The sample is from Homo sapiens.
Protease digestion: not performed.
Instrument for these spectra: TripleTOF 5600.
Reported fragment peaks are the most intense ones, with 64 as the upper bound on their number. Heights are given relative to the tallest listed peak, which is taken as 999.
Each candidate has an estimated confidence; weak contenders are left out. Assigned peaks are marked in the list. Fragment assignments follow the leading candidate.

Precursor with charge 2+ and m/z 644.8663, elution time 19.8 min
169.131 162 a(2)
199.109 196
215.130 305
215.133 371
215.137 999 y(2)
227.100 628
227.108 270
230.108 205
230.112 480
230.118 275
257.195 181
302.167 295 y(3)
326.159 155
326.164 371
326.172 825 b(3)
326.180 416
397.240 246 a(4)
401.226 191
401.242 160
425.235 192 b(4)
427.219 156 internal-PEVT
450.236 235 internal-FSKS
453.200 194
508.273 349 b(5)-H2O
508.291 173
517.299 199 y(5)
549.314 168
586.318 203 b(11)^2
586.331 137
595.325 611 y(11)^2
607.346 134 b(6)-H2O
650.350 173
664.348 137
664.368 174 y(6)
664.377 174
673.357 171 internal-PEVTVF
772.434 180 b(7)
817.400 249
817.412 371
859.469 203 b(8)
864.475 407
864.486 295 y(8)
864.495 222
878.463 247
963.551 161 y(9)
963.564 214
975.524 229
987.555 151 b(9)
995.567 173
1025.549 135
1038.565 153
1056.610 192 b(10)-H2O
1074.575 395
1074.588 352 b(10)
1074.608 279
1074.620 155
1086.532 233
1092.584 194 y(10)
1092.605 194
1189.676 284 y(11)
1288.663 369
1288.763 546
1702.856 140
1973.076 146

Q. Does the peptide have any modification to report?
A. No, none.

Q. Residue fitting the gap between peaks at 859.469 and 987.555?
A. Observed 128.086, residue mass 128.095, matched to lysine (K).

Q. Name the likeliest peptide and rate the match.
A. VPEVTVFSKSPV (confidence 0.99)

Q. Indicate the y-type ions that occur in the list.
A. y2, y3, y5, y6, y8, y9, y10 and y11.

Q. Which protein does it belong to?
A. HLA class II histocompatibility antigen, DQ alpha 1 chain (HLA-DQA1, P01909), residues 111 to 122.